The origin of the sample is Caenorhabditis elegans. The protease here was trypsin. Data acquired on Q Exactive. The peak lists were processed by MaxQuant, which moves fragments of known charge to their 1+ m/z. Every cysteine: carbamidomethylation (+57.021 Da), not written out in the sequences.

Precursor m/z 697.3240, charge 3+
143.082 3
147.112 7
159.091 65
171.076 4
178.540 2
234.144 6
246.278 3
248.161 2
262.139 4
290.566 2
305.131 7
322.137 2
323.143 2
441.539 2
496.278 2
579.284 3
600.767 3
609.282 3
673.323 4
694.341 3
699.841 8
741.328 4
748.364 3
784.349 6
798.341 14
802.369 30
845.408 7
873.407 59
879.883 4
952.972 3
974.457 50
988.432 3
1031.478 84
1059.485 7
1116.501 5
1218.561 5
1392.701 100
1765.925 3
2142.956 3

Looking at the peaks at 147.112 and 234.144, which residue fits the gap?
Between the peaks lies a gap of 87.032, matching serine (S), for which the residue mass is 87.032.

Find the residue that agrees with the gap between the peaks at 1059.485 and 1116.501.
Gap 57.016: glycine (G), residue mass 57.021.

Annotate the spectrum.
143.08 [b2], 147.11 [y1], 159.09 [W immonium], 234.14 [y2], 496.28 [y4], 600.77 [y10-NH3^2+], 609.28 [y10^2+], 673.32 [b7], 748.36 [y6], 784.35 [b8-H2O], 802.37 [b8], 845.41 [a9], 873.41 [b9], 974.46 [y8], 1031.48 [y9], 1059.49 [b10], 1116.50 [b11]

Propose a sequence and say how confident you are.
AARGETSEAWGPEDHYVSK [99%]

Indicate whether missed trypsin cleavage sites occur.
1, located after R3.

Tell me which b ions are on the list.
b2, b7, b8, b9, b10 and b11.